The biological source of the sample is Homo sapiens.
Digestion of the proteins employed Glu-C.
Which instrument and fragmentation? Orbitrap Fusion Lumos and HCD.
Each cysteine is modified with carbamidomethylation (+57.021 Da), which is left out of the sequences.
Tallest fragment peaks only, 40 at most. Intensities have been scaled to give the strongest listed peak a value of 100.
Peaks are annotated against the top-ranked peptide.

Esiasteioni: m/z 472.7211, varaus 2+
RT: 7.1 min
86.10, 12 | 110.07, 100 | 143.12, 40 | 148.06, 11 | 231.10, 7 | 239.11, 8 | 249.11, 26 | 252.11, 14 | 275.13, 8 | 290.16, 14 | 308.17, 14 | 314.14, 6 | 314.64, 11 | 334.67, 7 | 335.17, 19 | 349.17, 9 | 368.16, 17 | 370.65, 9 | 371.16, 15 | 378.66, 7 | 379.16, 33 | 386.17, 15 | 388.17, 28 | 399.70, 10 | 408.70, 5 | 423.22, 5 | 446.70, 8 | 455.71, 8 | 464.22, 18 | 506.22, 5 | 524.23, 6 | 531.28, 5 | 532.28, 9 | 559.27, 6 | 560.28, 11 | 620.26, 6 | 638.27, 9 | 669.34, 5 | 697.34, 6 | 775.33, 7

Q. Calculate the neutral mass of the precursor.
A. Multiplying (m/z − 1.00728) by 2 gives a neutral mass of 943.428 Da.

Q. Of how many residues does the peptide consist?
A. Number of residues: 8.

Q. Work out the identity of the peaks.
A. 86.10 [imm(L/I)] | 110.07 [imm(H)] | 143.12 [a2] | 148.06 [y1] | 231.10 [y2-H2O] | 239.11 [int(HT)] | 249.11 [y2] | 252.11 [int(HN)] | 275.13 [int(HH)] | 290.16 [b3-H2O] | 308.17 [b3] | 368.16 [y3-H2O] | 378.66 [y6-H2O^2] | 386.17 [y3] | 531.28 [a5] | 559.27 [b5]

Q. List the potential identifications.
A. GLHNHHTE
Conf.: 99%

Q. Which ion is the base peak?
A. That peak, m/z 110.07, is imm(H): the immonium ion of histidine.

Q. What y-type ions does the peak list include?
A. y1, y2 and y3.

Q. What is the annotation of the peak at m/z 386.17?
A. m/z 386.17 = y3; the last 3 residues (HTE), charge 1+.

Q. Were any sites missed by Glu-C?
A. Missed cleavages: none.